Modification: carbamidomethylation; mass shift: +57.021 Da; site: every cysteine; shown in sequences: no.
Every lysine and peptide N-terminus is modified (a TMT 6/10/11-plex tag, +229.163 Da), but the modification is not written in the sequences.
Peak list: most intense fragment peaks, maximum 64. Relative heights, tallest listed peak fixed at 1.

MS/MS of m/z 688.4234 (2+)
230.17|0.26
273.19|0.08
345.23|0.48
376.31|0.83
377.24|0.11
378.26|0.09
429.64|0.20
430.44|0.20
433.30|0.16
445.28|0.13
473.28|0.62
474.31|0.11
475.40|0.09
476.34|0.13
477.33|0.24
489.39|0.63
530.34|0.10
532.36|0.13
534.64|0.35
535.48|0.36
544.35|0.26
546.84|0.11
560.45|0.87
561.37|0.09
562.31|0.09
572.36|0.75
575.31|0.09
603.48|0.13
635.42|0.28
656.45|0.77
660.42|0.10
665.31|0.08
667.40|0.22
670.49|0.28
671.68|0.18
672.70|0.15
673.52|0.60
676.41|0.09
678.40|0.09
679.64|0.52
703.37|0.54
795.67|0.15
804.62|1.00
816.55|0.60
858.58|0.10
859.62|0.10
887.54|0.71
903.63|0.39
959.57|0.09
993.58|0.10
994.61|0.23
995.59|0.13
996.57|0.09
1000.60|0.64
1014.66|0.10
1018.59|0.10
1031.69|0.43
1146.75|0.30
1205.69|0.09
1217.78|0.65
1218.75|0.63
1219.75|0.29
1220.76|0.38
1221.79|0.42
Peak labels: 376.31: y1 +K; 489.39: y2 +L; 560.45: y3 +A; 673.52: y4 +L; 804.62: y5 +M; 903.63: y6 +V; 1031.69: y7 +Q; 345.23: b1 +D; 473.28: b2 +Q; 572.36: b3 +V; 703.37: b4 +M; 816.55: b5 +L; 887.54: b6 +A; 1000.60: b7 +L; 1014.66: y7-NH3; 445.28: a2; 544.35: a3; 679.64: precursor-H2O²⁺; 377.24: y1 M+1; 474.31: b2 M+1; 561.37: y3 M+1
Sequence: DQVMLALK, 99%
Molecular formula: C56[13C]8H112N12[15N]2O16S
Mass error: +0.9 ppm
Bond coverage: 7 of 7
Protein: Thyroid receptor-interacting protein 11 (TRIP11, Q15643)
Protein positions: 1547-1554
Organism: Homo sapiens
Neutral mass: 1374.832 Da
Order not fixed by the main ion series: none

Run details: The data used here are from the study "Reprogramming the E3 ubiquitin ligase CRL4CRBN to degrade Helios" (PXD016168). In terms of species, the sample is from Homo sapiens. Sample details: run type: fraction series; strain: Jurkat; material: cells; health: T-cell acute lymphoblastic leukemia cell line; time: 4 hours; tmt channels: vehicle (DMSO) x3, ALV1 1 µM, ALV2 1 µM; fraction: 23. Peptides were produced with trypsin as the protease. Acquired on Orbitrap Fusion Lumos with CID. Fragment masses are of low resolution, good to about 0.5 m/z.